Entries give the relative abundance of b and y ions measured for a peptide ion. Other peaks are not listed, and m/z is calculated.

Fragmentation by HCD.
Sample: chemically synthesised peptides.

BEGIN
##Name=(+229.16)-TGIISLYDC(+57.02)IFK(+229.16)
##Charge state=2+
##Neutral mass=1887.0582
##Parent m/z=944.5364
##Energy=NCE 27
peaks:
331.218,29 <b1>
376.276,52 <y1>
388.239,23 <b2>
501.323,94 <b3>
523.344,43 <y2>
614.407,85 <b4>
636.428,15 <y3>
701.440,38 <b5>
796.459,100 <y4>
814.524,43 <b6>
911.486,33 <y5>
977.587,38 <b7>
1074.549,42 <y6>
1092.614,75 <b8>
1187.633,21 <y7>
1274.665,49 <y8>
1365.729,14 <b10>
1387.749,24 <y9>
1557.855,15 <y11>
END

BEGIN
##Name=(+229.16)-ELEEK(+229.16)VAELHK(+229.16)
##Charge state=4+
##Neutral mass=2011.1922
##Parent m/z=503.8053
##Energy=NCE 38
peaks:
257.171,70 <y2^2+>
313.713,17 <y3^2+>
359.213,8 <b1>
376.276,75 <y1>
378.234,1 <y4^2+>
413.753,2 <y5^2+>
472.297,8 <b2>
513.335,51 <y2>
544.324,63 <b5^2+>
546.315,2 <b10^3+>
552.003,2 <y10^3+>
593.858,36 <b6^2+>
601.339,11 <b3>
626.419,10 <y3>
629.376,45 <b7^2+>
641.916,1 <y7^2+>
693.898,100 <b8^2+>
730.382,4 <b4>
750.440,21 <b9^2+>
755.461,6 <y4>
826.498,5 <y5>
827.501,2 <y10^2+>
END

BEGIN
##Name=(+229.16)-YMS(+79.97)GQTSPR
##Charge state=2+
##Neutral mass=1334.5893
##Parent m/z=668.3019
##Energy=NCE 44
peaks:
175.119,100 <y1>
272.172,69 <y2>
359.204,22 <y3>
393.234,72 <b1>
460.251,18 <y4>
524.274,24 <b2>
588.310,10 <y5>
645.331,29 <y6>
END

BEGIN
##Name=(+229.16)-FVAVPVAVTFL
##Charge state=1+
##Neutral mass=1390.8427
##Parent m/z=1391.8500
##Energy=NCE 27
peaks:
377.239,4 <b1>
476.307,9 <b2>
547.344,32 <b3>
646.413,100 <b4>
746.445,13 <y7>
842.534,10 <b6>
913.571,18 <b7>
1012.639,23 <b8>
1113.687,14 <b9>
1260.755,18 <b10>
END

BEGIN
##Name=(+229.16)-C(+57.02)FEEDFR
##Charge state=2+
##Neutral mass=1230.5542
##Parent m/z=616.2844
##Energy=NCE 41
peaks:
175.119,32 <y1>
322.187,100 <y2>
390.201,21 <b1>
437.214,3 <y3>
537.269,11 <b2>
566.257,3 <y4>
666.312,15 <b3>
695.299,1 <y5>
795.354,8 <b4>
842.368,3 <y6>
910.381,19 <b5>
END

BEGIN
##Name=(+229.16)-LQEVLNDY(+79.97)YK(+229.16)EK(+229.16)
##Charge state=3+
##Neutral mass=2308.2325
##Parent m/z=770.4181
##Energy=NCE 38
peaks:
343.254,79 <b1>
376.276,100 <y1>
431.792,15 <y3^2+>
471.313,48 <b2>
505.318,34 <y2>
513.323,16 <y4^2+>
600.355,84 <b3>
634.838,97 <y5^2+>
692.352,18 <y6^2+>
699.424,66 <b4>
749.373,26 <y7^2+>
805.915,26 <y8^2+>
812.508,40 <b5>
855.449,22 <y9^2+>
862.576,10 <y3>
902.968,7 <b10^2+>
919.971,7 <y10^2+>
926.551,17 <b6>
967.489,20 <b11^2+>
1025.640,8 <y4>
1041.578,62 <b7>
END

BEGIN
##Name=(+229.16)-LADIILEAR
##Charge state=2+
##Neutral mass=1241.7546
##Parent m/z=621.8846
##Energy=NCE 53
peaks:
175.119,71 <y1>
246.156,67 <y2>
343.254,23 <b1>
375.199,7 <y3>
414.291,10 <b2>
488.283,4 <y4>
529.318,100 <b3>
601.367,2 <y5>
642.402,20 <b4>
714.451,6 <y6>
755.486,5 <b5>
END